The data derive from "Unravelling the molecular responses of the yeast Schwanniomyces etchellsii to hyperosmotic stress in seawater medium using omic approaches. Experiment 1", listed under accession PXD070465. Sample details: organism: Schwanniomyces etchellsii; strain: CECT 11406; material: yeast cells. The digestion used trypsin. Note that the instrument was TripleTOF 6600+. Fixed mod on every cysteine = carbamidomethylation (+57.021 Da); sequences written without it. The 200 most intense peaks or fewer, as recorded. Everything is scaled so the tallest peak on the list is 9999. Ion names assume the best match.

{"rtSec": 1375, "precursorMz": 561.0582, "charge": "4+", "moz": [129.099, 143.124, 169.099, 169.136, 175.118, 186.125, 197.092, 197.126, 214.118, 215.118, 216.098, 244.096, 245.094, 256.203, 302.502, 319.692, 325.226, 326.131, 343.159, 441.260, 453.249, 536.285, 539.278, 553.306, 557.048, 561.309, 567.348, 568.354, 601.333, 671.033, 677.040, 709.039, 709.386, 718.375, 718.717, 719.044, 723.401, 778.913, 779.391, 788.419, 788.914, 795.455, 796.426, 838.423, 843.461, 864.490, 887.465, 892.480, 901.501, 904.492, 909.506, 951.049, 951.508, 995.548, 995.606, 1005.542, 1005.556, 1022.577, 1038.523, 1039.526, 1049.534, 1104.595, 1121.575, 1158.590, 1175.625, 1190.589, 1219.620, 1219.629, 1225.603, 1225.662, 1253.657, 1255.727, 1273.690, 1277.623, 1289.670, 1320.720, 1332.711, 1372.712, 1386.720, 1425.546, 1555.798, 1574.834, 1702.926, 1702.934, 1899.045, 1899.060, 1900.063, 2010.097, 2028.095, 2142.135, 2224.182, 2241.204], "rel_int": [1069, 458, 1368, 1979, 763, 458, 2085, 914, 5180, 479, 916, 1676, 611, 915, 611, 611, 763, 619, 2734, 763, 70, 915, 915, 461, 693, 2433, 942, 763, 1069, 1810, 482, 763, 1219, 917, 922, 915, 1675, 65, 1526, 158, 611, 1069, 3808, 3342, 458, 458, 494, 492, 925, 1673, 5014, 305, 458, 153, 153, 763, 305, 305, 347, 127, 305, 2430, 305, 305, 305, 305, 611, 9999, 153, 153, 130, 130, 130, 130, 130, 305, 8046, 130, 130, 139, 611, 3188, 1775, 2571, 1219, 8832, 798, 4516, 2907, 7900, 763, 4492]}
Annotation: y_1 (175.12); y_5 2+ (319.69); y_7 (904.49); y_9 (1104.60); y_10 (1219.63); y_11 (1332.71); y_12 2+ (723.40); y_13 (1574.83); y_14 (1702.93); y_15 2+ (901.50); y_15 3+ (601.33); y_16 (1899.06); y_17 (2028.10); y_18 (2142.14); y_18 4+ (536.29); b_2 (214.12); b_3 (343.16); b_5 (539.28); b_7 (796.43); b_8 (909.51); b_9 (1022.58); y_7-NH3 (887.47); y_13-H2O 2+ (778.91); y_14-NH3 2+ (843.46); y_17-H2O (2010.10); y_17-H2O 2+ (1005.54); b_2-NH3 (197.09); b_3-NH3 (326.13); b_7-NH3 (779.39); b_8-NH3 (892.48); b_9-NH3 (1005.56); b_12-NH3 (1320.72); a_2 (186.13); prec (2241.20); PV internal (197.13); PVKEI internal (567.35); y_16 iso1 (1900.06)
Hits:
  VNEPVKEILDSIHEGHIRR | very strong
PTMs: none
Formula: C97H161N31O30
Theoretical neutral mass: 2240.2026 Da
Intensity explained: 70%
Bonds covered: 13 of 18
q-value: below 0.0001
Measured neutral mass: 2240.204 Da
Stretches of unproven order: S11-I12, H13-E14, G15-R18